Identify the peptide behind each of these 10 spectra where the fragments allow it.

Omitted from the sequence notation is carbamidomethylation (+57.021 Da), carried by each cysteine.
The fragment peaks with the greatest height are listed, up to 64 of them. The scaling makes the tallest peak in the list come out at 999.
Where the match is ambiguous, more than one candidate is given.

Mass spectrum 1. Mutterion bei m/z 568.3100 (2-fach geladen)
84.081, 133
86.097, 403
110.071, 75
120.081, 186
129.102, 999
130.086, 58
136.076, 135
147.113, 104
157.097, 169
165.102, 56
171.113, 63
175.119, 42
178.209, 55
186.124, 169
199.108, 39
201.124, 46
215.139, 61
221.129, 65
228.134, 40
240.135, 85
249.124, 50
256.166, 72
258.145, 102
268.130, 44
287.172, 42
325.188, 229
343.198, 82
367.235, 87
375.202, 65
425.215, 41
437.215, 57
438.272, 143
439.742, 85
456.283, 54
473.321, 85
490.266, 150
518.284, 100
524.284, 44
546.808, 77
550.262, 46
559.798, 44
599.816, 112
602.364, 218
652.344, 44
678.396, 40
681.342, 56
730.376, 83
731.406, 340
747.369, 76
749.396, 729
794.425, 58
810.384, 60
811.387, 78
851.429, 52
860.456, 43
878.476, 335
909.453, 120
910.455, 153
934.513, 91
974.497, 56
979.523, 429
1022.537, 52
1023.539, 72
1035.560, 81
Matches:
  (+42.01)-ITFEEAVRK as its M+1 isotope [high, 90%]
Neutral mass: 1134.605 Da (M+1 peak); Order not fixed by the main ion series: A6-R8
Marked peaks: y1 +K at 147.113 | y4 +AVR at 473.321 | y5 +E at 602.364 | y6 +E at 731.406 | y7 +F at 878.476 | y7++ at 439.742 | y8 +T at 979.523 | y8++ at 490.266 | y1-H2O at 129.102 | y1-NH3 at 130.086 | immonium K-NH3 at 84.081 | immonium L/I at 86.097 | immonium F at 120.081

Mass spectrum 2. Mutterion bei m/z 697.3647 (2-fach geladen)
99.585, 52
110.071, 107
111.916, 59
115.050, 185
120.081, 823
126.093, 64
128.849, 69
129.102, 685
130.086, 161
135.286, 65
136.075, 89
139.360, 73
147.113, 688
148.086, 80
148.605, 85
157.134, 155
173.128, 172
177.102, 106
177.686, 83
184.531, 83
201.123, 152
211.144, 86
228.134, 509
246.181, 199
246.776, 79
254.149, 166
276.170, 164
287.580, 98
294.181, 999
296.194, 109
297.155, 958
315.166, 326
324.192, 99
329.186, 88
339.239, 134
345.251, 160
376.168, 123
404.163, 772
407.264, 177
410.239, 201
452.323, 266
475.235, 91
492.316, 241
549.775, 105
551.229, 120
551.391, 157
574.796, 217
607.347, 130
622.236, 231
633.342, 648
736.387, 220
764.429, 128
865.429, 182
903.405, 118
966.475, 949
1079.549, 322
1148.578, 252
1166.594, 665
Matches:
  (+42.01)-AISLTEEDFVVK as its M+1 isotope [high, 90%]
Neutral mass: 1392.715 Da (M+1 peak); Order not fixed by the main ion series: A1-I2, S3-L4
Marked peaks: y1 +K at 147.113 | y2 +V at 246.181 | y3 +V at 345.251 | y4 +F at 492.316 | y5 +D at 607.347 | y6 +E at 736.387 | y7 +E at 865.429 | y8 +T at 966.475 | y10 +SL at 1166.594 | y1-H2O at 129.102 | y1-NH3 at 130.086 | y10-H2O at 1148.578 | y10-H2O++ at 574.796 | immonium F at 120.081

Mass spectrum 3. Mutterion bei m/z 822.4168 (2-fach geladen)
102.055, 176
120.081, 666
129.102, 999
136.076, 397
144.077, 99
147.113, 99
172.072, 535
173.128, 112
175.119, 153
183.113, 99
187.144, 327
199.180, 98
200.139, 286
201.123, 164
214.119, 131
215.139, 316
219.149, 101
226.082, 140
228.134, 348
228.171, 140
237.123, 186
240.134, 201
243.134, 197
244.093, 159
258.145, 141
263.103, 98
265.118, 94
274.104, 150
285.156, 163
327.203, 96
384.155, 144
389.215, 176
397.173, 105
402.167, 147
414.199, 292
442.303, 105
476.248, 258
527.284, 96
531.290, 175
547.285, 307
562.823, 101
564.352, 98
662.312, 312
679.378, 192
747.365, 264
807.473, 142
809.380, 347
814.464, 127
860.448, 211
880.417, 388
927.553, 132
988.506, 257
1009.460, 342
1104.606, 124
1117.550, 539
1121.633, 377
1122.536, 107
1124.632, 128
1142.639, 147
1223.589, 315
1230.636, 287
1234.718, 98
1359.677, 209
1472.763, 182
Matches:
  (+42.01)-Q(+0.98)IEIEQLTDEINR [moderate, 75%]
  (+42.01)-QIEIEQLTDEINR as its M+1 isotope [very low, 15%]
Neutral mass: 1642.819 Da
Marked peaks for the first candidate: y1 +R at 175.119 | y4 +EIN at 531.290 | y6 +TD at 747.365 | y7 +L at 860.448 | y8 +Q at 988.506 | y9 +E at 1117.550 | y10 +I at 1230.636 | y11 +E at 1359.677 | y12 +I at 1472.763 | immonium E at 102.055

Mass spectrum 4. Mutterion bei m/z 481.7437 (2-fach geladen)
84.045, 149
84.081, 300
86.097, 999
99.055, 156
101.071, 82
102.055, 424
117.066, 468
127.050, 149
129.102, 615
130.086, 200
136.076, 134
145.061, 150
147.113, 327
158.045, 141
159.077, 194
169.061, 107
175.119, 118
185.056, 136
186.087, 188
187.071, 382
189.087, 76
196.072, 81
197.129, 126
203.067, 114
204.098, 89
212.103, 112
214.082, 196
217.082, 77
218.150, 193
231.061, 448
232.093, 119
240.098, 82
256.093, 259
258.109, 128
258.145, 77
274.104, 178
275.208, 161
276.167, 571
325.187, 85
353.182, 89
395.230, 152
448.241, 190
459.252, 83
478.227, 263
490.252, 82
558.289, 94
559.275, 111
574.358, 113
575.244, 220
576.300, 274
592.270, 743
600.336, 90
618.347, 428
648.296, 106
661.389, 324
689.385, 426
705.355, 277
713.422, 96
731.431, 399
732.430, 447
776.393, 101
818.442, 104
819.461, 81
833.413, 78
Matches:
  N(+0.98)DASDAIKK [very high, 99%]
Neutral mass: 961.473 Da; Order not fixed by the main ion series: N1-D2, D5-I7
Marked peaks: y1 +K at 147.113 | y2 +K at 275.208 | y5 +DAI at 574.358 | y6 +S at 661.389 | y7 +A at 732.430 | b2 +N(+0.98)D at 231.061 | y1-H2O at 129.102 | y1-NH3 at 130.086 | a2 at 203.067 | a3 at 274.104 | immonium K-NH3 at 84.081 | immonium L/I at 86.097

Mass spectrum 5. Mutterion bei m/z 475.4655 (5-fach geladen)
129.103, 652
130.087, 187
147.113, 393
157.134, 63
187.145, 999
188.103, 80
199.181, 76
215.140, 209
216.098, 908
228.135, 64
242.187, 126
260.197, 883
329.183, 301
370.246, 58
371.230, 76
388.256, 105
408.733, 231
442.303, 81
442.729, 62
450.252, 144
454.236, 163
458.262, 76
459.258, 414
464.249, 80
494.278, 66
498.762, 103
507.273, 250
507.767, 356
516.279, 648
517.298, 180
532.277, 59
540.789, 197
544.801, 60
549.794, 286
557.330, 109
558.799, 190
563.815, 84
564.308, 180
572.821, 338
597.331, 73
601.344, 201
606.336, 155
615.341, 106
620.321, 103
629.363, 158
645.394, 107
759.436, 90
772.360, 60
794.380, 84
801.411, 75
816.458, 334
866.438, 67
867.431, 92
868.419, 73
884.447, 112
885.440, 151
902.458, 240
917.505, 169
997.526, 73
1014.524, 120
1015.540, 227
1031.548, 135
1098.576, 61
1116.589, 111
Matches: no reliable match
Neutral mass: 2372.291 Da

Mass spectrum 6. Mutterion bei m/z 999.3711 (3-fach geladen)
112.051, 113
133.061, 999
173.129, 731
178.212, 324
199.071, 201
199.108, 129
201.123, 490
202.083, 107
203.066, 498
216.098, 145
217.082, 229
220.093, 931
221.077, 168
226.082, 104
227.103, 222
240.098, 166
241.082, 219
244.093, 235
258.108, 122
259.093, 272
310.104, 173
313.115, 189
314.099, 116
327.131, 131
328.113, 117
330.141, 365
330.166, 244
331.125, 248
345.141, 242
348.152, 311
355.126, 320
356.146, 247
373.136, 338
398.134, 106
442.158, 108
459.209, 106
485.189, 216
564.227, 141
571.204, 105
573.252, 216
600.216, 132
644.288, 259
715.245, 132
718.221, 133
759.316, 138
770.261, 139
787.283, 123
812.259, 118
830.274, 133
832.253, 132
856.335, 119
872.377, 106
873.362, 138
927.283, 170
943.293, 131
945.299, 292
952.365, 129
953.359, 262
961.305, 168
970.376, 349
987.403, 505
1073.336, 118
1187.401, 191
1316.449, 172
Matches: unassigned
Neutral mass: 2995.091 Da

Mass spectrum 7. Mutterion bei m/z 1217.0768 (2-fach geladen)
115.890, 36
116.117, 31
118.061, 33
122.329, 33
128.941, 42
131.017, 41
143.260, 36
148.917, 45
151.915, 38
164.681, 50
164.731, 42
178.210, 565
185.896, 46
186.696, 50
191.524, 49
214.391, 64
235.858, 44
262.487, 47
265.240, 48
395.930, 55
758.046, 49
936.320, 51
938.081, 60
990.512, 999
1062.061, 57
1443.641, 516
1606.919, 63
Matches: unidentified
Neutral mass: 2432.139 Da

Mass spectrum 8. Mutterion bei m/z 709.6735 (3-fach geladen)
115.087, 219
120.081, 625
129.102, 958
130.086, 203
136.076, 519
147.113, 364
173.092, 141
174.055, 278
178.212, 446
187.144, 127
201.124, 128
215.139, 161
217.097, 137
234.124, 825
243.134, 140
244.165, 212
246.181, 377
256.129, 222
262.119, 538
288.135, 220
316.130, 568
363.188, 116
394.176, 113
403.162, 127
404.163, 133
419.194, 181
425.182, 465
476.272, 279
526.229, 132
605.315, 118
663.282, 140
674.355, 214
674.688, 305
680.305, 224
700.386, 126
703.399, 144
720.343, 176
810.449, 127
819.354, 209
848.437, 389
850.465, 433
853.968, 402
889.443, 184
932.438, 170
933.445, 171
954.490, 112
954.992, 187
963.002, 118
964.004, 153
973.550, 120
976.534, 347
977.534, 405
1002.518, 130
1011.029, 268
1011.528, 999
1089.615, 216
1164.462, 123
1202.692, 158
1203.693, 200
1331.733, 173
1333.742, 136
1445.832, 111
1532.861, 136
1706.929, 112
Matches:
  (+42.01)-PW(+15.99)S(+79.97)SSLELIKKDETEVK [low, 50%]
  (+42.01)-PW(+15.99)SS(+79.97)SLELIKKDETEVK [very low, 25%]
  (+42.01)-PW(+15.99)SSS(+79.97)LELIKKDETEVK [very low, 15%]
Neutral mass: 2125.999 Da
Marked peaks for the first candidate: y1 +K at 147.113 | y2 +V at 246.181 | y4 +TE at 476.272 | y5 +E at 605.315 | y6 +D at 720.343 | y7 +K at 848.437 | y8 +K at 976.534 | y9 +I at 1089.615 | y10 +L at 1202.692 | y11 +E at 1331.733 | y1-H2O at 129.102 | y1-NH3 at 130.086 | y8 M+1 at 977.534 | y10 M+1 at 1203.693

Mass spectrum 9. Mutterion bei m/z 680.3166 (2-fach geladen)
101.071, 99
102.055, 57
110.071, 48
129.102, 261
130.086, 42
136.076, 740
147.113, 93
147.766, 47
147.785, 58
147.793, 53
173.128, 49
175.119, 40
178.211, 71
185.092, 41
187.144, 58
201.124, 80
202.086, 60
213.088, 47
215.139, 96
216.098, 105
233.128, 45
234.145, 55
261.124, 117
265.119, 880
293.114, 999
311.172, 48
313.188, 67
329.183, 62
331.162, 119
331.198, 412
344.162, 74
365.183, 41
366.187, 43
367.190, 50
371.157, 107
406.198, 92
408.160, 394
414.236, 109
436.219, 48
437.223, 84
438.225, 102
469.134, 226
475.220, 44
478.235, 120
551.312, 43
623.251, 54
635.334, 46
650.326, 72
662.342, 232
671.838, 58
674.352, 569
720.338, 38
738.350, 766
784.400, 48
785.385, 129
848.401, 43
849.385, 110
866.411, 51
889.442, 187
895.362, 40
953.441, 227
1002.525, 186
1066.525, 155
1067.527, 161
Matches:
  YELSQPYM(+15.99)PSK as its M+1 isotope [high, 90%]
Neutral mass: 1358.619 Da (M+1 peak); Order not fixed by the main ion series: Y1-E2, P6-Y7
Marked peaks: y1 +K at 147.113 | y2 +S at 234.145 | y3 +P at 331.198 | y4 +M(+15.99) at 478.235 | y6 +PY at 738.350 | y7 +Q at 866.411 | y8 +S at 953.441 | y9 +L at 1066.525 | b2 +YE at 293.114 | b3 +L at 406.198 | y1-H2O at 129.102 | y1-NH3 at 130.086 | y3-H2O at 313.188 | y4-CH4SO at 414.236 | y6-CH4SO at 674.352 | y6-H2O at 720.338 | y7-H2O at 848.401 | y7-NH3 at 849.385 | y8-CH4SO at 889.442 | y9-CH4SO at 1002.525 | b4-H2O at 475.220 | a2 at 265.119 | int LS-CO at 173.128 | int PS at 185.092 | int LS at 201.124 | int SQ at 216.098 | int PY-CO at 233.128 | int PY at 261.124 | int LSQ-H2O at 311.172 | int LSQ at 329.183 | int PYM(+15.99) at 408.160 | immonium Q at 101.071 | immonium E at 102.055 | immonium Y at 136.076 | y9 M+1 at 1067.527

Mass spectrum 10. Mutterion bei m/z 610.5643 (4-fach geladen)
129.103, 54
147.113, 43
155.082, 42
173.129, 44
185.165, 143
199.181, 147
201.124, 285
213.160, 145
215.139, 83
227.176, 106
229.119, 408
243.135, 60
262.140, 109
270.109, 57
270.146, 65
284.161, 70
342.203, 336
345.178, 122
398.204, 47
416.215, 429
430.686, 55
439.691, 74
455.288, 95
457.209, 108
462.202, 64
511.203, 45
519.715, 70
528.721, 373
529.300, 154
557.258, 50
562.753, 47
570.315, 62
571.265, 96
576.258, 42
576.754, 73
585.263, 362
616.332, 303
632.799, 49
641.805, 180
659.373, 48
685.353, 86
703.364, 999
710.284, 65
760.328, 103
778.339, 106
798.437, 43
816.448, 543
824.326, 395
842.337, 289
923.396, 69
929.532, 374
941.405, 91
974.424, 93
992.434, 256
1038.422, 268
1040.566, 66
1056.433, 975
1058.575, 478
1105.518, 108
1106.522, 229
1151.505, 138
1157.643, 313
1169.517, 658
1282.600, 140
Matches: not identified
Neutral mass: 2438.228 Da

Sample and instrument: The sample was obtained from Borreliella burgdorferi. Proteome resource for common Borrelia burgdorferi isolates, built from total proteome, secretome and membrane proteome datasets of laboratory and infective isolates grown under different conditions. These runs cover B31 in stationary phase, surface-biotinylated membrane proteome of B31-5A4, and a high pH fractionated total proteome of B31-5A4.